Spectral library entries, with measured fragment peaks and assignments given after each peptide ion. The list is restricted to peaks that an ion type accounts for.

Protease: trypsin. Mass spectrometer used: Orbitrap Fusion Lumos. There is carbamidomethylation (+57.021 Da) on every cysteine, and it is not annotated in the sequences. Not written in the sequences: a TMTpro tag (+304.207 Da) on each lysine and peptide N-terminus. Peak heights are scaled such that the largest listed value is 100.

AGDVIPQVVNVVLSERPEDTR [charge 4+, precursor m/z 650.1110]
276.165 53 y2
305.213 4 cleaved tag
313.185 3 internal VVN
325.185 10 internal PQV
342.128 100 internal PED
376.250 3 b1
424.253 2 internal PQVV
538.296 2 y14^3
548.298 49 b3
551.774 2 y9^2
601.309 4 y10^2
613.327 9 y16^3
619.372 5 a4
647.366 60 b4
707.864 11 y12^2
732.456 5 a5
757.398 17 y13^2
760.449 30 b5
773.384 2 y6
806.932 28 y14^2
862.449 4 y15-NH3^2
870.963 9 y15^2
910.976 2 y16-NH3^2
919.487 51 y16^2
1085.519 4 y9-NH3
Estimated confidence: 99%

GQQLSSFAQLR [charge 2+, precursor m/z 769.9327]
271.176 31 y2-NH3
288.203 25 y2
305.214 77 cleaved tag
362.236 89 b1
462.297 23 a2
487.297 27 y4
490.294 70 b2
590.358 26 a3
618.351 100 b3
634.367 21 y5
703.439 29 a4
731.436 58 b4
761.428 94 prec-NH3^2
808.431 96 y7
818.470 46 b5
887.487 24 b6-H2O
905.495 36 b6
921.510 40 y8
1049.573 35 y9
1052.567 30 b7
1123.601 22 b8
1234.647 20 b9-NH3
Estimated confidence: 99%

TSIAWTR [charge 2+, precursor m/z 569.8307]
159.092 33 W immonium
175.119 49 y1
259.140 27 y2-NH3
276.166 11 y2
305.214 6 cleaved tag
359.172 4 internal AWT
378.267 5 a1
406.262 12 b1
445.217 18 y3-NH3
462.245 11 y3
475.282 5 b2-H2O
493.294 24 b2
516.256 6 y4-NH3
533.282 11 y4
560.826 16 prec-H2O^2
578.383 10 a3
588.367 5 b3-H2O
606.379 44 b3
646.369 6 y5
649.421 4 a4
677.415 100 b4
733.400 17 y6
835.495 16 a5
863.494 21 b5
Estimated confidence: 99%